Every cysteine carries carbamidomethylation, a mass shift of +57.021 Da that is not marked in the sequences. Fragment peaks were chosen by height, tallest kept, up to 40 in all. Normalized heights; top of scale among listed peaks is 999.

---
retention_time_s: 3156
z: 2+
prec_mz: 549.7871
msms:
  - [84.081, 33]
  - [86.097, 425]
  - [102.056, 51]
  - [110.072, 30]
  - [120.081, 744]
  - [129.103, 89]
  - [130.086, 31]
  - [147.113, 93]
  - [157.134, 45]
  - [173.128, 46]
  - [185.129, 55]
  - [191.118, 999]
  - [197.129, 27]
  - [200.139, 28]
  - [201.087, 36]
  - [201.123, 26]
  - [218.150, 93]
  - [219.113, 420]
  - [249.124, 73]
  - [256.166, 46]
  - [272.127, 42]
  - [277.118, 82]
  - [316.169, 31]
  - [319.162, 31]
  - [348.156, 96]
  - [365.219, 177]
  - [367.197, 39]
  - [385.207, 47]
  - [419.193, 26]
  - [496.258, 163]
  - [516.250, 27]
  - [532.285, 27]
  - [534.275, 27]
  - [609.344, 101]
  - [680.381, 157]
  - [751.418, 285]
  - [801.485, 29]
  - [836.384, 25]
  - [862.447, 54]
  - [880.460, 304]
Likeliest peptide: AFEAALMFAK (confidence 99%)
Mass error: +1.5 ppm | Bond coverage: 8 of 9 | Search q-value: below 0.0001 | Protein match: Uncharacterized protein (GPY51_16315, A0A6L9JUR3) | Residues: 33-42 | Taxon: Photorhabdus laumondii | Neutral mass: 1097.560 Da | Order not fixed by the main ion series: A1-F2
Annotated peaks:
  191.118 a2
  120.081 immonium F
  86.097 immonium L/I
  219.113 b2
  880.460 y8
  751.418 y7
  365.219 y3
  496.258 y4
  680.381 y6
  609.344 y5
  348.156 b3
  147.113 y1
  218.150 y2
  129.103 y1-H2O
  277.118 int. FE
  249.124 int. FE-CO
  185.129 int. AL
  862.447 y8-H2O
  102.056 immonium E
  385.207 int. EAAL
  256.166 int. AAL
  157.134 int. AL-CO
  272.127 int. EAA
  201.087 int. EA
  84.081 immonium K-NH3
  130.086 y1-NH3
  316.169 int. ALM
  200.139 y2-H2O
  419.193 b4
  201.123 y2-NH3

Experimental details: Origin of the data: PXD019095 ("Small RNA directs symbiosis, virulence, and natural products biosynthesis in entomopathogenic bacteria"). Source organism: Photorhabdus laumondii. The protease here was trypsin. Instrument used: Q Exactive.